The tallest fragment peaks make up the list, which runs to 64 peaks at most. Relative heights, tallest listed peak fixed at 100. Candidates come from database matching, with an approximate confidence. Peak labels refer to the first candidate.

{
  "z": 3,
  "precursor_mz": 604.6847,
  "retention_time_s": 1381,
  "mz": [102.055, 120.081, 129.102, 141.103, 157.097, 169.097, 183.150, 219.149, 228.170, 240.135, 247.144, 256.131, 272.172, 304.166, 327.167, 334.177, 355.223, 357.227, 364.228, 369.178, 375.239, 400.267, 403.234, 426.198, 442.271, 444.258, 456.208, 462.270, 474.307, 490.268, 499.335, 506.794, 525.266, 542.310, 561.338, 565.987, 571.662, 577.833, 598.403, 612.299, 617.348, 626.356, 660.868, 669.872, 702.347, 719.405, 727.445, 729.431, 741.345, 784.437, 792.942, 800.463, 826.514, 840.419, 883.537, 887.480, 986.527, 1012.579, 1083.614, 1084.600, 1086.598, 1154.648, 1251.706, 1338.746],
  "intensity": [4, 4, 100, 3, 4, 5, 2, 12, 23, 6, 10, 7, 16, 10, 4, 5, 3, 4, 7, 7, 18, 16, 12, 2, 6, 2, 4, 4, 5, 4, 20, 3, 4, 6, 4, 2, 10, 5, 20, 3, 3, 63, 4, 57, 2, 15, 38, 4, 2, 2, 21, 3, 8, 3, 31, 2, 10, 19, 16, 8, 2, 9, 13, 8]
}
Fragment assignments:
E immonium	102.055
F immonium	120.081
int(GV-CO)	129.102
int(PA-CO)	141.103
int(GV)	157.097
int(PA)	169.097
int(FV-CO)	219.149
b2	228.170
int(PAA)	240.135
int(FV)	247.144
int(SPA)	256.131
y2	272.172
int(SPAA)	327.167
int(FVS)	334.177
y6-H2O++	355.223
b3-H2O	357.227
y6++	364.228
int(PAAE)	369.178
b3	375.239
y3	400.267
int(PAAEG)	426.198
y8++	442.271
int(KFVS)	462.270
b4	474.307
y4	499.335
y9++	506.794
int(PAAEGV)	525.266
y10++	542.310
b5	561.338
y16+++	571.662
y11++	577.833
y5	598.403
y12-H2O++	617.348
y12++	626.356
y13-H2O++	660.868
y13++	669.872
y14++	719.405
y6	727.445
b7	729.431
y15++	792.942
b8	800.463
y7	826.514
y8	883.537
b10	986.527
y9	1012.579
y10	1083.614
y11	1154.648
y12	1251.706
y13	1338.746
Putative peptide: VKFVSPAAEGVEVVKPR
Match probability: 99%
PTMs: none; Chemical formula: C83H138N22O23; Monoisotopic mass: 1811.0305 Da; Intensity explained: 92%; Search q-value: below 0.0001; From protein: Uncharacterized protein (Amuc_0126, B2ULS6); Location: 31-47; Organism: Akkermansia muciniphila; Residues whose order the peaks leave open: P16-R17

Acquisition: Sample species: Akkermansia muciniphila ATCC BAA-835. Sample conditions: strain: MucT (ATCC BAA-835); material: cells; medium: basal medium; treatment: vehicle control; time: 12 h. Proteins were cut into peptides with trypsin. Recorded with HCD fragmentation (instrument: Orbitrap Exploris 480).